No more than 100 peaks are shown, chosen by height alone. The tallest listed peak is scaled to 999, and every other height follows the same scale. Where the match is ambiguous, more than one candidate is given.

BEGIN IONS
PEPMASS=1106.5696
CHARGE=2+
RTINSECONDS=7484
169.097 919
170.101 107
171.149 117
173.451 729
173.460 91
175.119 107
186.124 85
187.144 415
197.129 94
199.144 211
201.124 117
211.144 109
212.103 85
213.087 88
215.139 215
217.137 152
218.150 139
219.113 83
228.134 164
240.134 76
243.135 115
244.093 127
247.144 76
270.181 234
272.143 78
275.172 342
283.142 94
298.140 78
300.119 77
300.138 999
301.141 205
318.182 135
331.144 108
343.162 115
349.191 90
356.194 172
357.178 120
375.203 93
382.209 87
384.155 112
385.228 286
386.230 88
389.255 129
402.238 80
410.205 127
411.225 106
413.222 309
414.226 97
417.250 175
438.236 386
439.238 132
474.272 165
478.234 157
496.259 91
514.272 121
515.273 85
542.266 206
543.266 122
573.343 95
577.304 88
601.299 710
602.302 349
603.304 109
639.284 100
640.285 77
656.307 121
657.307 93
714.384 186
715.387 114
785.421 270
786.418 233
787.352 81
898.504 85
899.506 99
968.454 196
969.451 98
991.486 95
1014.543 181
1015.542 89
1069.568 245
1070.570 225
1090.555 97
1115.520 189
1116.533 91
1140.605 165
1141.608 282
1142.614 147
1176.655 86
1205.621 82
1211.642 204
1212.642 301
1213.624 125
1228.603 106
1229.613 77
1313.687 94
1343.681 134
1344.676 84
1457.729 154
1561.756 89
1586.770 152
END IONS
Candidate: TIPAMIENMAAGNIAIYYGAK
Probability: 0.90
Mods: none
Molecular formula: C99H158N24O29S2
Calculated mass: 2211.1068 Da
Error: +8.1 ppm
Intensity explained: 47%
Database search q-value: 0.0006
Source protein: 3-oxoacyl-[acyl-carrier-protein] synthase 2 (fabF, D5RC74)
Position in protein: 133-153
Specificity: one end was not made by the enzyme
Identified fragments:
187.144  a2+
197.129  b2-H2O+
201.124  y2-NH3+
215.139  b2+
218.150  y2+
275.172  y3+
300.138  int PAM
301.141  int PAM 13C
331.144  int MAAG
356.194  int AGNI
357.178  int IEN
384.155  int YYG
413.222  int IPAM
414.226  int IPAM 13C
438.236  y4+
439.238  y4+ 13C
496.259  b5-H2O+
514.272  b5+
515.273  b5+ 13C
542.266  int PAMIE
543.266  int PAMIE 13C
601.299  y5+
602.302  y5+ 13C
603.304  y5+ 13C2
656.307  int PAMIEN
657.307  int PAMIEN 13C
714.384  y6+
715.387  y6+ 13C
785.421  y7+
786.418  y7+ 13C
898.504  y8+
1069.568  y10+
1070.570  y10+ 13C
1140.605  y11+
1211.642  y12+
1212.642  y12+ 13C

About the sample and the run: Organism(s): Fusobacterium nucleatum subsp. nucleatum ATCC 23726. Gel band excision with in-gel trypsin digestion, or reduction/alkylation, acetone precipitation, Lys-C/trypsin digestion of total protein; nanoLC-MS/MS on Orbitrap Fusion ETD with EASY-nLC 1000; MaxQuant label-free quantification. The enzyme used for digestion was trypsin. Spectra were recorded on Orbitrap Fusion using HCD fragmentation.